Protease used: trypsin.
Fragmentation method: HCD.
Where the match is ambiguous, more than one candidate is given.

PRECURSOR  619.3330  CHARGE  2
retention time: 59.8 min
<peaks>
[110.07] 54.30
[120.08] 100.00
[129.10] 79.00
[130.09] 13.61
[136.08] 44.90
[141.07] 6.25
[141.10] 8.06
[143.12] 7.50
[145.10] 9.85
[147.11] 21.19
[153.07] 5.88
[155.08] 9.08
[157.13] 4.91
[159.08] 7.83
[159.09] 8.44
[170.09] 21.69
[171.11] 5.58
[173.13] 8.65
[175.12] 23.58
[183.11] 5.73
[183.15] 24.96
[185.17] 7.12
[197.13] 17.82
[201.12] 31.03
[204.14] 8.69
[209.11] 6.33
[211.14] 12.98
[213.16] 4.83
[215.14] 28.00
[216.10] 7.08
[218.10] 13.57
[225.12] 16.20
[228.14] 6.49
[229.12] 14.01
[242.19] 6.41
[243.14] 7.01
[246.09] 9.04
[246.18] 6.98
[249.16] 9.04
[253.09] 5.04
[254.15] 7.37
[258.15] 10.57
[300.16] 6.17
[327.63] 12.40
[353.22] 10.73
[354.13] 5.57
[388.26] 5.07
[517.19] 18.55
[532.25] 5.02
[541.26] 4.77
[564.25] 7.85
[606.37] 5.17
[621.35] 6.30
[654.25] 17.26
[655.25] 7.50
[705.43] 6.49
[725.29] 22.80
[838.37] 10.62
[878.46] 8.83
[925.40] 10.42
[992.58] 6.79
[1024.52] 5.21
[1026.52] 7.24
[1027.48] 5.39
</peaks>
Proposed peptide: NMSSLVAFAIGK
Match probability: 99%
Could also be: none found
Modifications: none; Precursor mass error: -1.8 ppm; Bonds covered: 6 of 11; Residues the ladder does not order: N1-M2, S3-L5, A7-F8, A9-I10
Interpreted peaks: y1 (147.11), y2 (204.14), y4 (388.26), y6 (606.37), y7 (705.43), y7++ (353.22), y10 (992.58), b2 (246.09), y1-H2O (129.10), y1-NH3 (130.09), a2 (218.10), imm(F) (120.08)